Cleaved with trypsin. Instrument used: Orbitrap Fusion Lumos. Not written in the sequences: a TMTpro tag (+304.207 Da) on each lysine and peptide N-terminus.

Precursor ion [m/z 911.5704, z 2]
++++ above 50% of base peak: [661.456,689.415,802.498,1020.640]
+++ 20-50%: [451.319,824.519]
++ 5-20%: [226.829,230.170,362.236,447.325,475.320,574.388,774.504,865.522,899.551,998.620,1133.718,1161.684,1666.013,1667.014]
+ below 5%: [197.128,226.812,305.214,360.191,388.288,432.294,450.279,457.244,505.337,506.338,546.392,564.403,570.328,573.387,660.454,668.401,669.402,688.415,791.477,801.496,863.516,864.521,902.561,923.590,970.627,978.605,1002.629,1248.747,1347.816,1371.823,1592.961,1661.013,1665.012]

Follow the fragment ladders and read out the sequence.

From precursor m/z 911.5704 and charge 2+, the neutral mass comes to 1821.126 Da.

Stepping through the y ions from the C-terminus, beginning from water plus a proton (19.018):
y1 451.319: +432.301 = K(+304.21)
y2 564.403: +113.084 = L/I
y3 661.456: +97.053 = P
y4 824.519: +163.063 = Y
y5 923.590: +99.071 = V
y6 1020.640: +97.050 = P
y7 1133.718: +113.078 = L/I
y8 1248.747: +115.029 = D
y9 1347.816: +99.069 = V
The last y ion falls 474.32 short of MH+, which corresponds to a gap that may be A + V, or G + L/I, after taking off the terminal +304.21 (this step gives no order)

Series: b; read from: N-terminus; start: a proton (1.007):
b1 362.236: +361.229 = G with the terminal +304.21
b2 475.320: +113.084 = L/I
b3 574.388: +99.068 = V
b4 689.415: +115.027 = D
b5 802.498: +113.083 = L/I
b6 899.551: +97.053 = P
b7 998.620: +99.069 = V
b8 1161.684: +163.064 = Y
b10 1371.823: +210.139 = a gap that may be L/I + P (this step gives no order)
From the last b ion up to MH+ less water: 432.30 = K(+304.21)

We match the spectrum to GIVDIPVYPLK, calculated mass 1821.126 Da. The masses do not tell L from I, so that choice is not read from the ladders.

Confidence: almost certain
Peak labels: 451.32 y1 +K; 564.40 y2 +L; 661.46 y3 +P; 824.52 y4 +Y; 923.59 y5 +V; 1020.64 y6 +P; 1133.72 y7 +I; 1248.75 y8 +D; 1347.82 y9 +V; 362.24 b1 +G; 475.32 b2 +I; 574.39 b3 +V; 689.42 b4 +D; 802.50 b5 +I; 899.55 b6 +P; 998.62 b7 +V; 1161.68 b8 +Y; 1371.82 b10 +PL; 447.33 a2; 546.39 a3; 774.50 a5; 970.63 a7; 902.56 prec-H2O++; 197.13 int. PV; 360.19 int. PVY; 457.24 int. PVYP; 570.33 int. PVYPL; 305.21 tag ion